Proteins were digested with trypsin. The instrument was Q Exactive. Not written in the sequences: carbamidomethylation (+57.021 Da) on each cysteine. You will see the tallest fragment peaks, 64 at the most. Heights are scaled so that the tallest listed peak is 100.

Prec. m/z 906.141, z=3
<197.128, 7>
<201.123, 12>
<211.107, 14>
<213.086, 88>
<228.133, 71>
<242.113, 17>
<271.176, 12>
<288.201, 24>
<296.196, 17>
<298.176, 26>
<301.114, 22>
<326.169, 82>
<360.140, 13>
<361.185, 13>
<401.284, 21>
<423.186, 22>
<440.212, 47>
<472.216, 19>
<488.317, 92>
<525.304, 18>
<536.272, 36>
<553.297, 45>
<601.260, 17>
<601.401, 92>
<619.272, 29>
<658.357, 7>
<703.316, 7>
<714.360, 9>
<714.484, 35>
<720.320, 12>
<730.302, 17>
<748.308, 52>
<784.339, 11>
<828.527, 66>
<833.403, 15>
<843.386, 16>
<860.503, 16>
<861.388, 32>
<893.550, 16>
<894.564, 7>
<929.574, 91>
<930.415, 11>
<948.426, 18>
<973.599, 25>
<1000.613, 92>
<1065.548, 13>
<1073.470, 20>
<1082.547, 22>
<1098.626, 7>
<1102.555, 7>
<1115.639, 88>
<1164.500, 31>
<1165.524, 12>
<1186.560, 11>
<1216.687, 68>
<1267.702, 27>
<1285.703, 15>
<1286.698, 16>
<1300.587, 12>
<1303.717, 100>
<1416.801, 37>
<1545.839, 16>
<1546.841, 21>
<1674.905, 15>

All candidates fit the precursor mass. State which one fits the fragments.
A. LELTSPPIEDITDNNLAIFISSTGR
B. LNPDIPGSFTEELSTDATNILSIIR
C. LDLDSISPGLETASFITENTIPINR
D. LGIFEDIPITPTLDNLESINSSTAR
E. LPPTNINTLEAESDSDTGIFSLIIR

B, which is LNPDIPGSFTEELSTDATNILSIIR. Tally of matched b and y ions: 0 for A, 17 for B, 0 for C, 0 for D and 3 for E.

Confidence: near certain, 99%
Peak annotations:
ion	m/z
internal LS	201.12
b2-NH3	211.11
internal PD	213.09
b2	228.13
internal PGS	242.11
y2-NH3	271.18
y2	288.20
internal PDI	326.17
internal TEE	360.14
y3	401.28
b4-NH3	423.19
b4	440.21
y4	488.32
a5	525.30
b5-NH3	536.27
b5	553.30
y5	601.40
internal PGSFTE	619.27
y6	714.48
y7	828.53
y8	929.57
y9	1000.61
y20++	1082.55
y10	1115.64
y11	1216.69
y12-H2O	1285.70
y12-NH3	1286.70
y12	1303.72
y13	1416.80
y14	1545.84
y14 isotope	1546.84